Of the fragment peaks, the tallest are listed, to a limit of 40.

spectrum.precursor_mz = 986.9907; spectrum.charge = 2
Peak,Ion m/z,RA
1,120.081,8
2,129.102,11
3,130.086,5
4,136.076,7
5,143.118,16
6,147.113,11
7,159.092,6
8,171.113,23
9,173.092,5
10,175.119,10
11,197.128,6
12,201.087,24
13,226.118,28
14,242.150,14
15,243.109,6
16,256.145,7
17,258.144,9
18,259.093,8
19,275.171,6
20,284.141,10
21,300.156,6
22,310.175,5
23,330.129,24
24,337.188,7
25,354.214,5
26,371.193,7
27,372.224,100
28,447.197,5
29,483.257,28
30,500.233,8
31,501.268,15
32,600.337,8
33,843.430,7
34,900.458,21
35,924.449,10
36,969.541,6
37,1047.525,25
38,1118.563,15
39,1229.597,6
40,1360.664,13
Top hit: AVAEELNQAFGGWVEPQK - 0.99
Chemical formula: C89H133N23O28
Calculated monoisotopic mass: 1971.9690 Da
Error: -1.1 ppm
Bonds covered: 14 of 17
Precursor neutral mass: 1971.967 Da
Cleavage: one end was not made by the enzyme
Order taken from the database: A1-V2, N7-Q8, G12-W13
Peaks accounted for:
  120.081 imm. F
  129.102 y1-H2O
  130.086 y1-NH3
  143.118 a2
  147.113 y1
  159.092 imm. W
  171.113 b2
  173.092 int AE-CO
  201.087 int AE
  226.118 int PQ
  242.150 b3
  243.109 int NQ
  258.144 y2-NH3
  259.093 int EE
  275.171 y2
  300.156 int VAE
  330.129 int AEE
  354.214 y3-H2O
  371.193 b4
  372.224 y3
  483.257 y4-H2O
  500.233 b5
  501.268 y4
  600.337 y5
  843.430 y7
  900.458 y8
  1047.525 y9
  1118.563 y10
  1229.597 y11-NH3
  1360.664 y12

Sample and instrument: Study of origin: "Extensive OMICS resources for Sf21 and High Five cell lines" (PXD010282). Species listed for the study: Spodoptera frugiperda and Trichoplusia ni. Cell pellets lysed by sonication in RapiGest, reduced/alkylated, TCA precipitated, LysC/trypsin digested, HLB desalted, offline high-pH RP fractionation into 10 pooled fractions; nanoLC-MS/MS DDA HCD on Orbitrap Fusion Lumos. Conditions of this sample: strain: Sf21; material: cells; extract: tryptic peptides, high pH reversed-phase prefractionated; method: MaxQuant Andromeda peak list, HCD FTMS. Protease: trypsin. Charge deconvolution was applied to those fragments whose charge was readable.